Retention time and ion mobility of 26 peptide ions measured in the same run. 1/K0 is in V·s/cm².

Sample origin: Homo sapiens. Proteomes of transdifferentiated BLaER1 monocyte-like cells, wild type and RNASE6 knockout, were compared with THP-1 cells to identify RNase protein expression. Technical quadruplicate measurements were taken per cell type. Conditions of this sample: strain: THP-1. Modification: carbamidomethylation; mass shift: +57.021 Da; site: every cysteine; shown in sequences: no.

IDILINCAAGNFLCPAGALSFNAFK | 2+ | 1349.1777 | 92.8 min | 1.387
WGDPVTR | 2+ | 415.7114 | 21.1 min | 0.754
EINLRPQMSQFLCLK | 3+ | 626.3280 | 76.0 min | 0.848
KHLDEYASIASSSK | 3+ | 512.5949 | 17.5 min | 0.798
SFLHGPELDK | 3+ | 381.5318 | 33.6 min | 0.728
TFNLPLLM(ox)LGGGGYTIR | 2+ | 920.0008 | 88.7 min | 1.120
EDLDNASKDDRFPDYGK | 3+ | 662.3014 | 31.1 min | 0.898
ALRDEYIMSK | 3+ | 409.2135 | 23.4 min | 0.705
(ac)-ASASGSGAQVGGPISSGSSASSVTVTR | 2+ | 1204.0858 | 40.7 min | 1.250
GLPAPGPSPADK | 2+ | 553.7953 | 21.4 min | 0.863
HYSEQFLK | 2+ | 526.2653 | 17.9 min | 0.876
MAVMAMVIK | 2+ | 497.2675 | 62.7 min | 0.816
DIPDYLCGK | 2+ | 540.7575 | 50.4 min | 0.847
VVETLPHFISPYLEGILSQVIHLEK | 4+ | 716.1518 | 95.1 min | 0.969
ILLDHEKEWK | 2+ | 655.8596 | 25.2 min | 0.993
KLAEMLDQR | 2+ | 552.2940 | 22.1 min | 0.868
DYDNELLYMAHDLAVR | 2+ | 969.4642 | 84.3 min | 1.206
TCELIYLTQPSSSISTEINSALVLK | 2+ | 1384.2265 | 88.9 min | 1.402
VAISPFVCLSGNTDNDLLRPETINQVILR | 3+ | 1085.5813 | 87.9 min | 1.094
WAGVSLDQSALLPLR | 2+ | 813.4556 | 83.8 min | 1.054
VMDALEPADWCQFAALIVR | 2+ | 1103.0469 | 94.2 min | 1.218
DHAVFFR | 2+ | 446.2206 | 25.2 min | 0.818
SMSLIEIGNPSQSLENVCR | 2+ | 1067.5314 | 76.6 min | 1.221
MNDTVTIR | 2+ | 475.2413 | 19.4 min | 0.814
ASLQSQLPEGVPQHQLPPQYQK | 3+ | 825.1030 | 53.2 min | 0.940
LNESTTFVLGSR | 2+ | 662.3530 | 48.3 min | 0.935